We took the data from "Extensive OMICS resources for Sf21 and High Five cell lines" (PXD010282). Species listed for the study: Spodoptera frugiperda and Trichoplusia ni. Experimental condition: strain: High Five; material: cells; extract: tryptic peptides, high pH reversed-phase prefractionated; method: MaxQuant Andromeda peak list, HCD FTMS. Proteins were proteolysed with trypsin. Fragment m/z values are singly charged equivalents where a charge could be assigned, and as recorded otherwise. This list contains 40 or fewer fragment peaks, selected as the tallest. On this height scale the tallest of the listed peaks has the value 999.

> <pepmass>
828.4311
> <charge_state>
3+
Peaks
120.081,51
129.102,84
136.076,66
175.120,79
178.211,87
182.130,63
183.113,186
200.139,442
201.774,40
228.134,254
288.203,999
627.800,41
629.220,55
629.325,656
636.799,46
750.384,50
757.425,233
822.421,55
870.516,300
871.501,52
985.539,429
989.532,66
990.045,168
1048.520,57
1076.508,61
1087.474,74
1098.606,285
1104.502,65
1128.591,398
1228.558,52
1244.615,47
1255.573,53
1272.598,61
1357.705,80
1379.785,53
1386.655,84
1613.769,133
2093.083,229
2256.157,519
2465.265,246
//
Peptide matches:
- QVYDSGTIFAPAILDIKPEDLR with a sodium ion in place of a proton (+21.982 Da) (unlocalised) 0.90
Precursor neutral mass: 2482.271 Da
Identified fragments: imm(F) at 120.081 | imm(Y) at 136.076 | y1 at 175.120 | a2 at 200.139 | b2 at 228.134 | y2 at 288.203 | y5 at 629.325 | y6 at 757.425 | precursor-H2O(3+) at 822.421 | y7 at 870.516 | y8 at 985.539 | a10 at 1076.508 | b10-NH3 at 1087.474 | y9 at 1098.606 | b10 at 1104.502 | y20(2+) at 1128.591 | b12-NH3 at 1255.573 | b12 at 1272.598 | y12 at 1379.785 | b15 at 1613.769 | y19 at 2093.083 | y20 at 2256.157